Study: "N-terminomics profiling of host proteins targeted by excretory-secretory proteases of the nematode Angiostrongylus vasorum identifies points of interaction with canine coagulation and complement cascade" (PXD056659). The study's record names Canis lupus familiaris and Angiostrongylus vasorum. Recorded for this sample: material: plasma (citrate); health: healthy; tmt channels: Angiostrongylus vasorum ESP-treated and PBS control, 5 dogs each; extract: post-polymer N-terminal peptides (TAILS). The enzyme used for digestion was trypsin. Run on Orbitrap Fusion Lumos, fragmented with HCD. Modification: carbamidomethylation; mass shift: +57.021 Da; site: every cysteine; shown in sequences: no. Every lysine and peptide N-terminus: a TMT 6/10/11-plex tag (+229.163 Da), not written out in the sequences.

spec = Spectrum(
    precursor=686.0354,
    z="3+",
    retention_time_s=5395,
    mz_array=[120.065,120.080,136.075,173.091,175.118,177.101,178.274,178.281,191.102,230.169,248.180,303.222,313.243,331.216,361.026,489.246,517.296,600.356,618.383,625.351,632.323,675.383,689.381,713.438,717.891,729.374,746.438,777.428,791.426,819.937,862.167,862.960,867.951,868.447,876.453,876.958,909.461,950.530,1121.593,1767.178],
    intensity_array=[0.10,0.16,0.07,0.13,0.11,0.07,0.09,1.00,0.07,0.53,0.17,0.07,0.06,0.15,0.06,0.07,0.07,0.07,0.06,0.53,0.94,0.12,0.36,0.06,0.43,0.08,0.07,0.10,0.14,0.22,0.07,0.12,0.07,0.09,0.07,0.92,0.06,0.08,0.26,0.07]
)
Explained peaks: y1 (120.065), imm. F (120.080), imm. Y (136.075), y2-H2O (173.091), y2 (191.102), cleaved tag (230.169), a1 (303.222), b1 (331.216), b2 (517.296), int. PYK (618.383), b6++ (625.351), b3 (632.323), b7++ (689.381), b8++ (717.891), b4 (729.374), int. PYKQ (746.438), b9++ (791.426), b10++ (819.937), b11-H2O++ (867.951), b11-NH3++ (868.447), b11++ (876.958), int. PYKQGF (950.530)
Candidate: TWDPYKQGFGNIAT
Estimated probability: 99%
Runners-up: none
Precursor error: +0.6 ppm
Share of listed intensity explained: 67%
Backbone bonds with an ion: 12 of 13
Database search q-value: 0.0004
Observed mass: 2055.084 Da
Peptide ends: one end was not made by the enzyme
Order not fixed by the main ion series: Y5-K6